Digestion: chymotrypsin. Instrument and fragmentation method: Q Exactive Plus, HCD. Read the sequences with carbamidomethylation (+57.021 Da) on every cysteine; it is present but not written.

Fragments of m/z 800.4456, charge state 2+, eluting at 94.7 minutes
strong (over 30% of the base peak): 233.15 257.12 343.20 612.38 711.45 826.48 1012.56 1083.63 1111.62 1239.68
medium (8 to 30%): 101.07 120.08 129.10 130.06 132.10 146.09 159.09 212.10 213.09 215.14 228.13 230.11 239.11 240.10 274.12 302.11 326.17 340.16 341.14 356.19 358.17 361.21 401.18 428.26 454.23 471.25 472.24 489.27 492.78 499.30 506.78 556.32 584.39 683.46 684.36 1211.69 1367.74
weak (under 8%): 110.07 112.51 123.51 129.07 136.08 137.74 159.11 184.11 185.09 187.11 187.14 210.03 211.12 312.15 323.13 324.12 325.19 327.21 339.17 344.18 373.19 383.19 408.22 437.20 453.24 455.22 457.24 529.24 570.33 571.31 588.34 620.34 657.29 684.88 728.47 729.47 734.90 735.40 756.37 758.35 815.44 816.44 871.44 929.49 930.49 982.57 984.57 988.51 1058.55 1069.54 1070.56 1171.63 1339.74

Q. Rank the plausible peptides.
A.
  ARVTALVN(deam)WVQQTL [0.99]

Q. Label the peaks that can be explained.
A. 101.07 is immonium Q; 132.10 is y1; 159.09 is immonium W; 211.12 is b2-NH3; 212.10 is QT-H2O internal; 215.14 is y2-H2O; 228.13 is VQ internal; 230.11 is QT internal; 233.15 is y2; 257.12 is QQ internal; 274.12 is N(deam)W-CO internal; 302.11 is N(deam)W internal; 327.21 is b3; 340.16 is QQT-H2O internal; 343.20 is y3-H2O; 344.18 is y3-NH3; 356.19 is VQQ internal; 358.17 is QQT internal; 361.21 is y3; 401.18 is VN(deam)W internal; 428.26 is b4; 457.24 is VQQT internal; 471.25 is y4-H2O; 472.24 is y4-NH3; 489.27 is y4; 499.30 is b5; 506.78 is b9++; 529.24 is N(deam)WVQ internal; 556.32 is b10++; 570.33 is y5-H2O; 571.31 is y5-NH3; 584.39 is a6; 612.38 is b6; 620.34 is b11++; 683.46 is a7; 711.45 is b7; 734.90 is b13++; 735.40 is b13++ iso1; 826.48 is b8; 871.44 is y7-H2O; 988.51 is y8; 1012.56 is b9; 1083.63 is a10; 1111.62 is b10; 1211.69 is a11; 1239.68 is b11; 1339.74 is a12; 1367.74 is b12

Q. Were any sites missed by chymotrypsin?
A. 2, after L6 and W9.